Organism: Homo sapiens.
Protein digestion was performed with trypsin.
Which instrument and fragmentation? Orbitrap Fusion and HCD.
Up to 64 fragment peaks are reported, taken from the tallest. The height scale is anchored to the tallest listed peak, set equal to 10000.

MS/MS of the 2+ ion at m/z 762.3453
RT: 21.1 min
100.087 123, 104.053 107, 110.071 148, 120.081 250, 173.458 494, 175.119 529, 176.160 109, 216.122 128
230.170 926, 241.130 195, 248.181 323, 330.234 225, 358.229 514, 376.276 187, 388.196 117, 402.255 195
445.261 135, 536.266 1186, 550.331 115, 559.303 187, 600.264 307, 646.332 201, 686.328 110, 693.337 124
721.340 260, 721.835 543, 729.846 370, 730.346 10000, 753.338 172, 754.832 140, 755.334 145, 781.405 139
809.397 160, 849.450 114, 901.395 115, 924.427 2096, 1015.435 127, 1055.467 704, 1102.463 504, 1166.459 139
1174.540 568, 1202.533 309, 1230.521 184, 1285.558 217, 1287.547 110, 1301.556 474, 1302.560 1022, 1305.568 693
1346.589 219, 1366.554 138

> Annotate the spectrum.
imm(M) = 104.05; imm(F) = 120.08; y1 = 175.12; whole tag = 230.17; a1 = 330.23; b1 = 358.23; b2 = 445.26; y4-CH4SO = 536.27; b3 = 559.30; y4 = 600.26; b4 = 646.33; prec-CH4SO^2+ = 730.35; prec-H2O^2+ = 753.34; a5 = 781.41; b5 = 809.40; b6 = 924.43; y8-CH4SO = 1015.44; b7 = 1055.47; y9-CH4SO = 1102.46; y9 = 1166.46; a8 = 1174.54; b8 = 1202.53

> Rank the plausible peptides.
[TMT6plex]-QSNSYDMFM[Oxidation]R - confident, 99%

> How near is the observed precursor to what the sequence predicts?
Referenced to the computed m/z of 762.3446, the error is +0.9 ppm.

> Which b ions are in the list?
b1, b2, b3, b4, b5, b6, b7 and b8.

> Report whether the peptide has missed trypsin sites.
Zero missed sites.